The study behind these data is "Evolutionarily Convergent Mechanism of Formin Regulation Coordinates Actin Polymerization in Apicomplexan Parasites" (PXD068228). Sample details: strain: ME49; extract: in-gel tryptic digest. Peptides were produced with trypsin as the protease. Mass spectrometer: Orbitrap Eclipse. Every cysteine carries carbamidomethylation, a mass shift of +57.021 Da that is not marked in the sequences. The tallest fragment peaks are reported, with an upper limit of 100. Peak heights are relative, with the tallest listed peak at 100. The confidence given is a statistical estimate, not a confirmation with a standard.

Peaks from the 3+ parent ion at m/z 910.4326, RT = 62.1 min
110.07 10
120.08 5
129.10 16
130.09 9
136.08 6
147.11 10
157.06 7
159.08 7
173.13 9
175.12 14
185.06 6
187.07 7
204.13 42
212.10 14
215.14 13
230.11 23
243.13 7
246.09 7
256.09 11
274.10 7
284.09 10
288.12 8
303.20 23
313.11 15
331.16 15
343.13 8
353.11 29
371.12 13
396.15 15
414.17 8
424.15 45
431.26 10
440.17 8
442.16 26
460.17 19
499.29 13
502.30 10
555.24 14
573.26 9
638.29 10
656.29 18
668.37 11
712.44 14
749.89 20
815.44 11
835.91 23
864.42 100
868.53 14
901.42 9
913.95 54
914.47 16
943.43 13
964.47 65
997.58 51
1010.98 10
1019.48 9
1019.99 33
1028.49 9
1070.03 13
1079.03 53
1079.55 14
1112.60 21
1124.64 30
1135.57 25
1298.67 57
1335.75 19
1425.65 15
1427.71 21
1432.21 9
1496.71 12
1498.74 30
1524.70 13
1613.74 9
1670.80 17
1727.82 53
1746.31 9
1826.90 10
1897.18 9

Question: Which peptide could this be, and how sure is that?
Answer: EGDSALTQTVGGDAEGEDERPLAGAVGK [0.99]

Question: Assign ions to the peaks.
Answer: y(18)++ = 864.42, y(20)++ = 964.47, y(13)+ = 1298.67, y(19)++ = 913.95, y(22)++ = 1079.03, y(18)+ = 1727.82, y(10)+ = 997.58, y(2)+ = 204.13, y(21)-NH3++ = 1019.99, y(15)+ = 1498.74, b(5)-H2O+ = 442.16, y(23)++ = 1135.57, int TQ = 230.11, y(17)++ = 835.91, y(3)+ = 303.20, y(14)+ = 1427.71, y(11)+ = 1112.60, y(15)++ = 749.89, b(5)+ = 460.17, b(7)-H2O+ = 656.29, y(17)+ = 1670.80, y(1)-H2O+ = 129.10, int TQT = 331.16, int TQ-H2O = 212.10, y(8)+ = 712.44, b(6)-H2O+ = 555.24, y(9)+ = 868.53, y(10)++ = 499.29, y(22)-H2O++ = 1070.03, b(4)-H2O+ = 371.12, int LT = 215.14, y(6)+ = 502.30, y(19)+ = 1826.90, y(5)+ = 431.26, b(3)-H2O+ = 284.09, y(1)+ = 147.11, y(1)-NH3+ = 130.09, y(21)++ = 1028.49, y(21)-H2O++ = 1019.48, b(6)+ = 573.26, a(2)+ = 159.08, a(3)+ = 274.10, b(2)+ = 187.07

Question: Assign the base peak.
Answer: The peak at m/z 864.42 is y(18)++: the last 18 residues (GGDAEGEDERPLAGAVGK), charge 2+.

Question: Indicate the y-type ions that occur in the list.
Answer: y1, y2, y3, y5, y6, y8, y9, y10, y11, y13, y14, y15, y17, y18, y19, y20, y21, y22 and y23.